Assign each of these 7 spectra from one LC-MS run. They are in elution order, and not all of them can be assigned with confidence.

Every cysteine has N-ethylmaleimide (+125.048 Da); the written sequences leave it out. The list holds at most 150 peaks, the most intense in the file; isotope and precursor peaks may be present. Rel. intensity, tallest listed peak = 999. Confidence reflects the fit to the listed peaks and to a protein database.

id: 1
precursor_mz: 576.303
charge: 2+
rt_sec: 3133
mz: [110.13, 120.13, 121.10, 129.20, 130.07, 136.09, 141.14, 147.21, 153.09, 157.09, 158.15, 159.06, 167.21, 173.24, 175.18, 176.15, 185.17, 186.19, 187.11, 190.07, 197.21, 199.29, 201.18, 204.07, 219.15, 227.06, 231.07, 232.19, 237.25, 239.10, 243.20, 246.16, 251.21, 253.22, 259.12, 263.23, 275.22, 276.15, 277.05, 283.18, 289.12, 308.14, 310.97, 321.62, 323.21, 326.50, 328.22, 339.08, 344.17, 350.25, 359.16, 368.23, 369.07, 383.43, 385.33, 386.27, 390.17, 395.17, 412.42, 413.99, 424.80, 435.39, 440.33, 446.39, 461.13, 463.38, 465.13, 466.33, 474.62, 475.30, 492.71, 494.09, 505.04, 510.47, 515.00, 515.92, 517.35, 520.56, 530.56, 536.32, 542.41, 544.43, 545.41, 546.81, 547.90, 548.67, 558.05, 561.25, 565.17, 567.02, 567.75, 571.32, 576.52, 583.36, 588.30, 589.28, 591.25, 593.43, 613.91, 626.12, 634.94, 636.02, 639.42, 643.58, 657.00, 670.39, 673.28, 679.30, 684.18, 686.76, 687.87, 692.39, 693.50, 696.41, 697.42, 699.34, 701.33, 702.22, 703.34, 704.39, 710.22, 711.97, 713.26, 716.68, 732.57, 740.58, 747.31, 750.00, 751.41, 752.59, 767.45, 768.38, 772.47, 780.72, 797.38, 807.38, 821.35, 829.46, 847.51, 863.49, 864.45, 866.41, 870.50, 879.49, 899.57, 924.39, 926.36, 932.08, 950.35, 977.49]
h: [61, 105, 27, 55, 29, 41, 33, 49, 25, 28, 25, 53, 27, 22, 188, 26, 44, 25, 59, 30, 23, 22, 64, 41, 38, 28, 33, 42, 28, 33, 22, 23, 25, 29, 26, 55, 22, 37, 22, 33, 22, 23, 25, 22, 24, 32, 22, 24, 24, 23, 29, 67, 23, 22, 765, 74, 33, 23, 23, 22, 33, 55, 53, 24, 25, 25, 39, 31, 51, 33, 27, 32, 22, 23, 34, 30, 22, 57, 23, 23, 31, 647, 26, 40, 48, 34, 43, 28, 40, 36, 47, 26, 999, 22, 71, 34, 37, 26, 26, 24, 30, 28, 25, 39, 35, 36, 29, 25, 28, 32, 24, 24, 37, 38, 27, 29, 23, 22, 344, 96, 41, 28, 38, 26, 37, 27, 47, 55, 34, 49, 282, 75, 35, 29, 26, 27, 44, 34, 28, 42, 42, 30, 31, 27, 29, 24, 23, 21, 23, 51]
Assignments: no assignments
Leading candidate: unidentified

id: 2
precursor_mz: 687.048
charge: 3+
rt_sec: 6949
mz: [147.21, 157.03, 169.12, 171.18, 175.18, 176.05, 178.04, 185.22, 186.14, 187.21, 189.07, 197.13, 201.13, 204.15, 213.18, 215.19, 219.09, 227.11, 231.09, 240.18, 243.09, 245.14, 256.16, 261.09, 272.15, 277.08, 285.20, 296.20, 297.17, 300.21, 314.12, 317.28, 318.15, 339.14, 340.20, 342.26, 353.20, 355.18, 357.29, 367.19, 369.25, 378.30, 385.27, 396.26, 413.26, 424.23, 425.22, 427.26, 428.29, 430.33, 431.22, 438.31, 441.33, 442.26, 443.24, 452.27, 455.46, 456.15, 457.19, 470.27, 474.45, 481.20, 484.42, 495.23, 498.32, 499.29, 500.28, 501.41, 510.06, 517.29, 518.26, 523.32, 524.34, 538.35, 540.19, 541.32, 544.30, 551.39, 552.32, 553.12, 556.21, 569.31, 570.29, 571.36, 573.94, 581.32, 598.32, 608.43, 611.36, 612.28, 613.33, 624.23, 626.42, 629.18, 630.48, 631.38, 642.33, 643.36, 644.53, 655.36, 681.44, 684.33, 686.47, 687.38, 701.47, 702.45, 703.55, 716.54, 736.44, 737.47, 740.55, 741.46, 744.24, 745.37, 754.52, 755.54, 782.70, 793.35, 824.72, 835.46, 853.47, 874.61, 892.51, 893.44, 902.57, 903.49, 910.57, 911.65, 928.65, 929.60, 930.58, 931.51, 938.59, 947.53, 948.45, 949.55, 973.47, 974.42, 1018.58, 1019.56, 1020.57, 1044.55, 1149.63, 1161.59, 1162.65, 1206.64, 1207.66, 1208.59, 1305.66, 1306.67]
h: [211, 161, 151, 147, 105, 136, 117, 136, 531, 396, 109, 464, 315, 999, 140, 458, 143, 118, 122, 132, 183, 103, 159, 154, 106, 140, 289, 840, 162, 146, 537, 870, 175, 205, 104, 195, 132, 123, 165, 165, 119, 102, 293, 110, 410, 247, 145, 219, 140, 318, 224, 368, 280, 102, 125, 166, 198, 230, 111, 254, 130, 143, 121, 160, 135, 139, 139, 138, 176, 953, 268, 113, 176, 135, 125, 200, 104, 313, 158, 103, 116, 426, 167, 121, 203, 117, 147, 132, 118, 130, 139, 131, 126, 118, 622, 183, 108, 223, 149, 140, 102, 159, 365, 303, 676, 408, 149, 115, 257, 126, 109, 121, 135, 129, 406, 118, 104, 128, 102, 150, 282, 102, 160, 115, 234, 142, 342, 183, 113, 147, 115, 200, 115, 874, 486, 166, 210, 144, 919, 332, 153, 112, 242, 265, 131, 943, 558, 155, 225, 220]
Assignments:
| m/z | ion |
|---|---|
| 147.21 | y1 |
| 204.15 | y2 |
| 317.28 | y3 |
| 430.33 | y4 |
| 517.29 | y5 |
| 630.48 | y6 |
| 701.47 | y7 |
| 929.60 | y8 |
| 716.54 | y13(2+) |
| 215.19 | b2 |
| 413.26 | b4 |
| 470.27 | b5 |
| 569.31 | b6 |
| 626.42 | b7 |
| 754.52 | b8 |
| 853.47 | b9 |
| 910.57 | b10 |
| 186.14 | y2-18 |
| 300.21 | y3-17 |
| 500.28 | y5-17 |
| 197.13 | b2-18 |
| 296.20 | b3-18 |
| 452.27 | b5-18 |
| 551.39 | b6-18 |
| 608.43 | b7-18 |
| 518.26 | y5 M+1 |
| 570.29 | b6 M+1 |
| 631.38 | y6 M+1 |
| 755.54 | b8 M+1 |
| 911.65 | b10 M+1 |
Leading candidate: ITVVGVGQVGM[+15.9949]ACAISILGK with an M+2 precursor
ID confidence: very strong
Mods: oxidation on M11 | Theoretical neutral mass: 2056.1061 Da | Residues the ladder does not order: I1-T2, M11-A12

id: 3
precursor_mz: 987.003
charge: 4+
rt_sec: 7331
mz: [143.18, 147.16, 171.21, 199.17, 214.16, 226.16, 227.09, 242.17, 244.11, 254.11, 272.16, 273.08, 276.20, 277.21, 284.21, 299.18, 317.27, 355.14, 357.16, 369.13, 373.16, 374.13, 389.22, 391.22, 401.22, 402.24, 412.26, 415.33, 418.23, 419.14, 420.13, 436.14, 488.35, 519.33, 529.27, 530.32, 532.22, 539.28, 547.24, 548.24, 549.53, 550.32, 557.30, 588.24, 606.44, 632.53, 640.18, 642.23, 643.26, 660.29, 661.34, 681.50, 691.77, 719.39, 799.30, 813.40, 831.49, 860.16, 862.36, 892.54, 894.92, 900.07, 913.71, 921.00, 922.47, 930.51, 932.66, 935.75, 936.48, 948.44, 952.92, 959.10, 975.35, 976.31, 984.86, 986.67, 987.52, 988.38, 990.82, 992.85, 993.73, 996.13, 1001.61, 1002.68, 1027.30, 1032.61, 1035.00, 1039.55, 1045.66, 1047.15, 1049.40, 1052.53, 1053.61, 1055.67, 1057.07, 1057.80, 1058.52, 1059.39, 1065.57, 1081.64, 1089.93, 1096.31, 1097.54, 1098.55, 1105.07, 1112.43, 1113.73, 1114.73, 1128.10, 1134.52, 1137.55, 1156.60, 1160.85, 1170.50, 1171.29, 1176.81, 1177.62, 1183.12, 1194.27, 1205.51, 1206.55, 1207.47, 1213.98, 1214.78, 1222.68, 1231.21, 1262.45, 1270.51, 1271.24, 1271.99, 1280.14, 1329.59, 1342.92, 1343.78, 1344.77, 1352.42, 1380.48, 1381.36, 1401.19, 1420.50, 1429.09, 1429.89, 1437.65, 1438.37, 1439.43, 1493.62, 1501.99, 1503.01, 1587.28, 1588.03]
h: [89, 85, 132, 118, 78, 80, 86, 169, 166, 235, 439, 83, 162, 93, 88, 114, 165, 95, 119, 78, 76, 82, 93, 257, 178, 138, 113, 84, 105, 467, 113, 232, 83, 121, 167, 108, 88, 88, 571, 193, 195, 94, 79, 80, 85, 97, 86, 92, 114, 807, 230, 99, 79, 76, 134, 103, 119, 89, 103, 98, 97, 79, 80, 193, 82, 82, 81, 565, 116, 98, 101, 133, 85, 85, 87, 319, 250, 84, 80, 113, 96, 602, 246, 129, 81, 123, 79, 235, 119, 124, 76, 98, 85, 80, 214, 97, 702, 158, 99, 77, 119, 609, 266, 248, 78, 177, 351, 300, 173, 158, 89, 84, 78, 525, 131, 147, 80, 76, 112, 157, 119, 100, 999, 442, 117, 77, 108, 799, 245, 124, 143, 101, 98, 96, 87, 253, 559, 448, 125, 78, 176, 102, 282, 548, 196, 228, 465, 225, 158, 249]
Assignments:
| m/z | ion |
|---|---|
| 147.16 | y1 |
| 317.27 | y3 |
| 935.75 | y17(2+) |
| 1057.07 | y19(2+) |
| 1113.73 | y20(2+) |
| 1170.50 | y21(2+) |
| 1213.98 | y22(2+) |
| 1270.51 | y23(2+) |
| 1380.48 | y25(2+) |
| 1437.65 | y26(2+) |
| 1501.99 | y27(2+) |
| 1587.28 | y29(2+) |
| 1058.52 | y29(3+) |
| 1096.31 | y30(3+) |
| 272.16 | b2 |
| 419.14 | b3 |
| 547.24 | b4 |
| 660.29 | b5 |
| 299.18 | y3-18 |
| 254.11 | b2-18 |
| 642.23 | b5-18 |
| 643.26 | b5-17 |
| 813.40 | b7-17 |
| 244.11 | a2 |
| 420.13 | b3 M+1 |
| 548.24 | b4 M+1 |
| 661.34 | b5 M+1 |
Leading candidate: [+42.0106]-NDFQLIGIQDGYLSLLQDSGEVREDLRLPEGDLGK
ID confidence: weak

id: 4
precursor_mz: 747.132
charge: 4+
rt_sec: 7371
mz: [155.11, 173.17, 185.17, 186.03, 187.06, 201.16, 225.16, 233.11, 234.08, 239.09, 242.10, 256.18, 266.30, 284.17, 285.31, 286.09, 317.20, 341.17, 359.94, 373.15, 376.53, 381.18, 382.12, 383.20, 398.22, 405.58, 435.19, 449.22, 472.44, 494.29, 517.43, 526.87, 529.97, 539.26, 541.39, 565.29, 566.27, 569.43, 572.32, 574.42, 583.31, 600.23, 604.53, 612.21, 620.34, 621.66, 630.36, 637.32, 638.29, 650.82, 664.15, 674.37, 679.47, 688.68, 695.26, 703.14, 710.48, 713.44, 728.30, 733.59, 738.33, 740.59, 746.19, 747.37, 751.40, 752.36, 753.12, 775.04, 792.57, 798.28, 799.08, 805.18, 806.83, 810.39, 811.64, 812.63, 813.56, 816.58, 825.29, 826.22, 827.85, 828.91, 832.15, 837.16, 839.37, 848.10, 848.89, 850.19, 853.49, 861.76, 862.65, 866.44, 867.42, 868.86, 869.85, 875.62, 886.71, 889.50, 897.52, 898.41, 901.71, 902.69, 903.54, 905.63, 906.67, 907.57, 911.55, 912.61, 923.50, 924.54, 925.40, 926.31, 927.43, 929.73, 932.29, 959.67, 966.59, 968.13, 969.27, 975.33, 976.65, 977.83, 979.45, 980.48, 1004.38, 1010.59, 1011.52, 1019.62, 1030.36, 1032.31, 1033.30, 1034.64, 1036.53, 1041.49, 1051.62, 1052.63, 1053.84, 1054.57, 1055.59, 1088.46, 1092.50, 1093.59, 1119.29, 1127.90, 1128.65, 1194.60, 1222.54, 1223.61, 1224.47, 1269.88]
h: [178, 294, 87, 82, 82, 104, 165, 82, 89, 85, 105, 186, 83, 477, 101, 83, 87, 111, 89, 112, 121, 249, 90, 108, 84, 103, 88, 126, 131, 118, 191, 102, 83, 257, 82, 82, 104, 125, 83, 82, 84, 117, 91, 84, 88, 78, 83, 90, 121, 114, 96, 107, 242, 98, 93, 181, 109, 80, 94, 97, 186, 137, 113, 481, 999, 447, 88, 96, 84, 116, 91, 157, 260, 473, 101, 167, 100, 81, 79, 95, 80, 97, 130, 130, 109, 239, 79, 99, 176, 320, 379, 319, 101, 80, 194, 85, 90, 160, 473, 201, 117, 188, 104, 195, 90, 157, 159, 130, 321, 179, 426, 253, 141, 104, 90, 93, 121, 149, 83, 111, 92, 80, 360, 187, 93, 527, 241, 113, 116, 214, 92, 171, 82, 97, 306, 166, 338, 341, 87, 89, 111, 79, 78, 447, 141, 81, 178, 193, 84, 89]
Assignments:
| m/z | ion |
|---|---|
| 234.08 | y2 |
| 381.18 | y3 |
| 494.29 | y4 |
| 565.29 | y5 |
| 679.47 | y6 |
| 810.39 | y7 |
| 923.50 | y8 |
| 1051.62 | y9 |
| 539.26 | b4 |
| 638.29 | b5 |
| 695.26 | b6 |
| 925.40 | b8 |
| 1222.54 | b11 |
| 740.59 | b13(2+) |
| 861.76 | b15(2+) |
| 911.55 | b16(2+) |
| 968.13 | b17(2+) |
| 620.34 | b5-18 |
| 382.12 | y3 M+1 |
| 924.54 | y8 M+1 |
| 926.31 | b8 M+1 |
| 1052.63 | y9 M+1 |
Leading candidate: [+42.0106]-LMDHVGTEPSIKEDQVIQLMNAIFSK
ID confidence: moderate

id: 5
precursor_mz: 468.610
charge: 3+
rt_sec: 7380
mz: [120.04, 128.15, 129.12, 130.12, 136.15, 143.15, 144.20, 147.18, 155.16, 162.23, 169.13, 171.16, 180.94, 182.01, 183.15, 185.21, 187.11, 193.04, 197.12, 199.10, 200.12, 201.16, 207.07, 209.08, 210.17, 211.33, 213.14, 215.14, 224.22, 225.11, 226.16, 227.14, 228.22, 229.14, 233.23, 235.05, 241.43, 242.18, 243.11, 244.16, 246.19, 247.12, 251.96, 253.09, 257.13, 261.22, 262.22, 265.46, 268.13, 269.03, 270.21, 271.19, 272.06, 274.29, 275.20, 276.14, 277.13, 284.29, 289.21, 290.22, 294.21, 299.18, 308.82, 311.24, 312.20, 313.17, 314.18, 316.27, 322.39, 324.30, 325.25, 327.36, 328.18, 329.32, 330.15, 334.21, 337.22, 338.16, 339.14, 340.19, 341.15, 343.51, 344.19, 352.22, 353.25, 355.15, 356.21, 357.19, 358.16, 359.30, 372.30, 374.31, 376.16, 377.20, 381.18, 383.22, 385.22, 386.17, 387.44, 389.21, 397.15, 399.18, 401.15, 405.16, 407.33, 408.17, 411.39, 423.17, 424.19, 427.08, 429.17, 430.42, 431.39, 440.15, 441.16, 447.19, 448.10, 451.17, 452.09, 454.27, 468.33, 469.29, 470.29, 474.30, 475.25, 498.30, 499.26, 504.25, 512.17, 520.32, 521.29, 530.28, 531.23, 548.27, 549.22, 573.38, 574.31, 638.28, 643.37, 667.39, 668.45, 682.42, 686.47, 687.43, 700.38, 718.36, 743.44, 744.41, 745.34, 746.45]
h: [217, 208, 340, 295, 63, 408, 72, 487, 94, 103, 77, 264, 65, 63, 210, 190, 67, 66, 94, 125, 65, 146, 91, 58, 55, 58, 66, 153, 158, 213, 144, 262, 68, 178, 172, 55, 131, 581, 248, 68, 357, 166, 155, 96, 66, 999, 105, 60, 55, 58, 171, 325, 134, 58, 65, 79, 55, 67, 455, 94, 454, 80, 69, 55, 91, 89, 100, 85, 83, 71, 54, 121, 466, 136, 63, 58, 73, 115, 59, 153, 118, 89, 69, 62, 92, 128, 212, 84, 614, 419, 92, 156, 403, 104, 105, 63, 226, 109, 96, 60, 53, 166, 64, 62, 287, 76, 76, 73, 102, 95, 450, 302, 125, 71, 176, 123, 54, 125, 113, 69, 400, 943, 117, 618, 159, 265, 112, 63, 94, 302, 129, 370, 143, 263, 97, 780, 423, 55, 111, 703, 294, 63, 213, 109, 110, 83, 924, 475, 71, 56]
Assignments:
| m/z | ion |
|---|---|
| 147.18 | y1 |
| 246.19 | y2 |
| 359.30 | y3 |
| 474.30 | y4 |
| 573.38 | y5 |
| 686.47 | y6 |
| 743.44 | y7 |
| 372.30 | y7(2+) |
| 289.21 | b2 |
| 376.16 | b3 |
| 447.19 | b4 |
| 548.27 | b5 |
| 718.36 | b7 |
| 129.12 | y1-18 |
| 271.19 | b2-18 |
| 358.16 | b3-18 |
| 530.28 | b5-18 |
| 261.22 | a2 |
| 429.17 | y8(2+) or b4-18 |
| 120.04 | F immonium |
| 377.20 | b3 M+1 |
| 475.25 | y4 M+1 |
| 531.23 | b5-18 M+1 |
| 549.22 | b5 M+1 |
| 687.43 | y6 M+1 |
| 744.41 | y7 M+1 |
Leading candidate: [+42.0106]-VFSATLGLVDIVK
ID confidence: strong
Mods: acetylation on the N-terminus | Theoretical neutral mass: 1402.8072 Da | Residues the ladder does not order: V1-F2

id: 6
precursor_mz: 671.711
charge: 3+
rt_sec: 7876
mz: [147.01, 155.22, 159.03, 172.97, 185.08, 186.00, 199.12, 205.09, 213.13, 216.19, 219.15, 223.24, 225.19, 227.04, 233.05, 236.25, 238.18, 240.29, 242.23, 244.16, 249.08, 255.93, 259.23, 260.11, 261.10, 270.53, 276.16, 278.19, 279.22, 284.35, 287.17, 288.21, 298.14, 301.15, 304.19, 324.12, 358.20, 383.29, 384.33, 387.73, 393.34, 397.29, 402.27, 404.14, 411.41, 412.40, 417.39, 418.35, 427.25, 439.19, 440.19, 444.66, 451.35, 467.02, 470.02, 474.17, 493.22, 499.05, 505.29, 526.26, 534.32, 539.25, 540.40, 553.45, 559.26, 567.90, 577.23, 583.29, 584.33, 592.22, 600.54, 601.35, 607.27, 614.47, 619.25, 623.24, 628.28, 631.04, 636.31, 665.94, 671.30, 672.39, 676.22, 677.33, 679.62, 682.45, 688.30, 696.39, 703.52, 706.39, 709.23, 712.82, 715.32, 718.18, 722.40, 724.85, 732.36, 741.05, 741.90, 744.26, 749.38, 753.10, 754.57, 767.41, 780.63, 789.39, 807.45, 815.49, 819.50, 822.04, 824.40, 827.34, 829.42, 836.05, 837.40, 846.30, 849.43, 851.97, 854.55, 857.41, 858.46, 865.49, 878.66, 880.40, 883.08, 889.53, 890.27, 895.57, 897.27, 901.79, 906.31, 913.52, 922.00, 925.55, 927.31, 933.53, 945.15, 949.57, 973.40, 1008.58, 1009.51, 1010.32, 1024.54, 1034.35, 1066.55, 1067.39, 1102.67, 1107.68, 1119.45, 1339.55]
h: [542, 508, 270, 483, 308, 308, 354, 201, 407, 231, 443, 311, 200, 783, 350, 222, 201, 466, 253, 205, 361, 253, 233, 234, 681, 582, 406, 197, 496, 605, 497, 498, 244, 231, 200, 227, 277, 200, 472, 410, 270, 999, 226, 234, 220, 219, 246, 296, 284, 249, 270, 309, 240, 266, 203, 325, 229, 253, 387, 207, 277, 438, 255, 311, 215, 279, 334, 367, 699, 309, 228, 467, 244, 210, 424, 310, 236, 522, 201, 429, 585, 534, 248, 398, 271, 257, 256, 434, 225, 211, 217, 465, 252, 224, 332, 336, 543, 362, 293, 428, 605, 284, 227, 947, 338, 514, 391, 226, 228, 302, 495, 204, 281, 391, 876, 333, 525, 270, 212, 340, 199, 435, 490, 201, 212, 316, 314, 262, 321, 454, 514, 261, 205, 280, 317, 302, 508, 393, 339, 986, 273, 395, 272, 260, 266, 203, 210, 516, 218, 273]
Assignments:
| m/z | ion |
|---|---|
| 147.01 | y1 |
| 260.11 | y2 |
| 526.26 | y4 |
| 583.29 | y5 |
| 696.39 | y6 |
| 767.41 | y7 |
| 895.57 | y8 |
| 1008.58 | y9 |
| 505.29 | y9(2+) |
| 1107.68 | y10 |
| 865.49 | y15(2+) |
| 242.23 | y2-18 |
| 397.29 | y3 or b3 |
| 665.94 | parent-18(3+) |
| 1009.51 | y9 M+1 |
Leading candidate: [+42.0106]-LQIFFTNVIQALGEHLK
ID confidence: moderate

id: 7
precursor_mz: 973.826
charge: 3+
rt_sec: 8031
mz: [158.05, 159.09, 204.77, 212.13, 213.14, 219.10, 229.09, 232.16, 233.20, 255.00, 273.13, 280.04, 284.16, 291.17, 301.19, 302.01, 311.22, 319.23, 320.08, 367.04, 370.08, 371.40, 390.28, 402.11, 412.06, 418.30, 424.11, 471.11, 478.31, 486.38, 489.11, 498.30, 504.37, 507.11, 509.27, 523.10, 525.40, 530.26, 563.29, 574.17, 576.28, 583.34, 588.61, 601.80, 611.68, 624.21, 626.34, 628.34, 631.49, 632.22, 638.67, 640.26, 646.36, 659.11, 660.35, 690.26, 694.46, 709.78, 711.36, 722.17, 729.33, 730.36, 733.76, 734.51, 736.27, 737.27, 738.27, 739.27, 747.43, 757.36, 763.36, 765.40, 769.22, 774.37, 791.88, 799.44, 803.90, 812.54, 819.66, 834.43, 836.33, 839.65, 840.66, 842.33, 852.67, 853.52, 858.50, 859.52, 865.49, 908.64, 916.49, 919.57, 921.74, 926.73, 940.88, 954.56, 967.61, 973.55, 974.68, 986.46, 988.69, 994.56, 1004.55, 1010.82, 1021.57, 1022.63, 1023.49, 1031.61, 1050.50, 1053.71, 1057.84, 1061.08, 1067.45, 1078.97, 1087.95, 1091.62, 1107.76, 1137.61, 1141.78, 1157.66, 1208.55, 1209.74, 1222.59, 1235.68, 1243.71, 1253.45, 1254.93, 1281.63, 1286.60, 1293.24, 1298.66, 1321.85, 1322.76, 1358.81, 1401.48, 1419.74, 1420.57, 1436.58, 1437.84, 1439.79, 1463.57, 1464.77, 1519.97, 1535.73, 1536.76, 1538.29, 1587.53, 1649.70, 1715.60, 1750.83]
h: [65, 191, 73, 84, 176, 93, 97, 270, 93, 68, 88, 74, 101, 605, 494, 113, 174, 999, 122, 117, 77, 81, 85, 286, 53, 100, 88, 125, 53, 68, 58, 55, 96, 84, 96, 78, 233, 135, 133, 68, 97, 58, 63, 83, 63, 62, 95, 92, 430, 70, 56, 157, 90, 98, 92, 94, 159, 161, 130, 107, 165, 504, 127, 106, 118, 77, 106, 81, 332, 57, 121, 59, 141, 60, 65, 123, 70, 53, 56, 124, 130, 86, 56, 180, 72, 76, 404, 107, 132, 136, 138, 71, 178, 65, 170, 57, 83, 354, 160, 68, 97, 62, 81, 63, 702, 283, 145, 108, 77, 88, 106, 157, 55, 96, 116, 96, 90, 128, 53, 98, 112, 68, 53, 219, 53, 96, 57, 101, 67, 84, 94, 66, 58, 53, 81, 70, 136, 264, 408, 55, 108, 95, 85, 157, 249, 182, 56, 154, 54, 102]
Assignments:
| m/z | ion |
|---|---|
| 232.16 | y2 |
| 402.11 | y4 |
| 530.26 | y5 |
| 631.49 | y6 |
| 730.36 | y7 |
| 858.50 | y8 |
| 1021.57 | y9 |
| 1321.85 | y11 |
| 1436.58 | y12 |
| 1535.73 | y13 |
| 1137.61 | y20(2+) |
| 319.23 | b2 |
| 418.30 | b3 |
| 646.36 | b6 |
| 747.43 | b7 |
| 1031.61 | b18(2+) |
| 158.05 | y1-17 |
| 1004.55 | y9-17 |
| 1419.74 | y12-17 |
| 301.19 | b2-18 |
| 628.34 | b6-18 |
| 729.33 | b7-18 |
| 291.17 | a2 |
| 390.28 | a3 |
| 159.09 | W immonium |
| 859.52 | y8 M+1 |
| 1022.63 | y9 M+1 |
| 1322.76 | y11 M+1 |
Leading candidate: [+42.0106]-EFVGGNTPNVLTLVDNWYQVTQGIGR
ID confidence: strong
Mods: acetylation on the N-terminus | Theoretical neutral mass: 2918.4563 Da | Residues the ladder does not order: E1-F2, G4-N6, P8-L13, N16-W17, G23-I24, G25-R26

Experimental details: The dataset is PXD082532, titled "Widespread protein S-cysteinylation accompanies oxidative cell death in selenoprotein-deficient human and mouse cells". The study covers Homo sapiens and Mus musculus. Experimental condition: extract: in-gel tryptic digest. Protease for the digest: trypsin. The spectra come from Orbitrap Fusion Lumos, and fragmentation was by HCD. Low-resolution MS/MS; allow 0.5 m/z on fragment masses.